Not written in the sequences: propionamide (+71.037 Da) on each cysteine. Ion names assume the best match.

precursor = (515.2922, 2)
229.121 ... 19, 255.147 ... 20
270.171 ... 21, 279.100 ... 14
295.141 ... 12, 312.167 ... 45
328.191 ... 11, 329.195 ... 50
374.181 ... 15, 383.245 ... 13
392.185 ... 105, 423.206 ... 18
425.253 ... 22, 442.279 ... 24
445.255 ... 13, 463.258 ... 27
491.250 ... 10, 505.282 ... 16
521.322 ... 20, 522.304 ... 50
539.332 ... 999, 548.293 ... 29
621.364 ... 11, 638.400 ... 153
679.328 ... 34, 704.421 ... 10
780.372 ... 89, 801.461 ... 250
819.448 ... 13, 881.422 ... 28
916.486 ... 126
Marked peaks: y3 +GPR = 329.195, y4 +I = 442.279, y5 +P = 539.332, y5^2 = 270.171, y6 +V = 638.400, y7 +Y = 801.461, y8 +D = 916.486, b2 +LD = 229.121, b3 +Y = 392.185, b4 +V = 491.250, y2-NH3 = 255.147, y3-NH3 = 312.167, y4-NH3 = 425.253, y5-NH3 = 522.304, y6-NH3 = 621.364, a4 = 463.258, int. DY = 279.100
Peptide matches:
1. LDYVPIGPR (confidence 0.99)
Mass error: +4.2 ppm | Matched intensity: 86% | Bonds covered: 6 of 8 | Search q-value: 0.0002 | Protein match: Vesicle-fusing ATPase (NSF, P46459) | Location: 609-617 | Organism: Homo sapiens | Neutral mass: 1028.570 Da | Cleavage: one end was not made by the enzyme

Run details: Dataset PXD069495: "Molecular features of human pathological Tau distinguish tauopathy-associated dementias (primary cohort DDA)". The sample analysed here came from Homo sapiens. Sample conditions: material: cerebral cortex; clinical group: chronic traumatic encephalopathy; extract: sarkosyl-insoluble fraction. Enzyme: trypsin. Acquired on timsTOF Pro.